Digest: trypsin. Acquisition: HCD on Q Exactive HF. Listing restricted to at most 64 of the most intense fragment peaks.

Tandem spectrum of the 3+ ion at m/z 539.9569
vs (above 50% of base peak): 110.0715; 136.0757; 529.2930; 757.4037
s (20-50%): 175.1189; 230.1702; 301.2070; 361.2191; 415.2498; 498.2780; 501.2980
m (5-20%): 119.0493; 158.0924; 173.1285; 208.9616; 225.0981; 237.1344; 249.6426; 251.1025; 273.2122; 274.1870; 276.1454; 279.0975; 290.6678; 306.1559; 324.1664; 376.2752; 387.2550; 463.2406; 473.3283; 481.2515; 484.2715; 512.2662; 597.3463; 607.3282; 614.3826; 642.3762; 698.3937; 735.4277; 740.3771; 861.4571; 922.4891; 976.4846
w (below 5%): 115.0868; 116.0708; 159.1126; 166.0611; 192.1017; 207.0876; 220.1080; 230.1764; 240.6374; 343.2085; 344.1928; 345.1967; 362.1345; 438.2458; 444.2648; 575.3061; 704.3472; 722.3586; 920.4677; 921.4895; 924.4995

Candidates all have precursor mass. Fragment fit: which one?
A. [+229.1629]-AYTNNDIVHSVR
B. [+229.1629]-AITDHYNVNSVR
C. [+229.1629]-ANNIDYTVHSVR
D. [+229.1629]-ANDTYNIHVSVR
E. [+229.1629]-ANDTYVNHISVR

Answer: C

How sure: secure, 99%
Marked peaks: {"175.1189": "y1", "274.1870": "y2", "361.2191": "y3", "498.2780": "y4", "249.6426": "y4++", "597.3463": "y5", "698.3937": "y6", "861.4571": "y7", "976.4846": "y8", "301.2070": "b1", "415.2498": "b2", "529.2930": "b3", "642.3762": "b4", "757.4037": "b5", "920.4677": "b6", "158.0924": "y1-NH3", "343.2085": "y3-H2O", "344.1928": "y3-NH3", "481.2515": "y4-NH3", "240.6374": "y4-H2O++", "512.2662": "b3-NH3", "740.3771": "b5-NH3", "273.2122": "a1", "387.2550": "a2", "501.2980": "a3", "614.3826": "a4", "207.0876": "int HS-H2O", "225.0981": "int HS", "237.1344": "int VH", "251.1025": "int DY-CO", "279.0975": "int DY", "306.1559": "int VHS-H2O", "324.1664": "int VHS", "110.0715": "imm H", "136.0757": "imm Y", "230.1702": "intact tag"}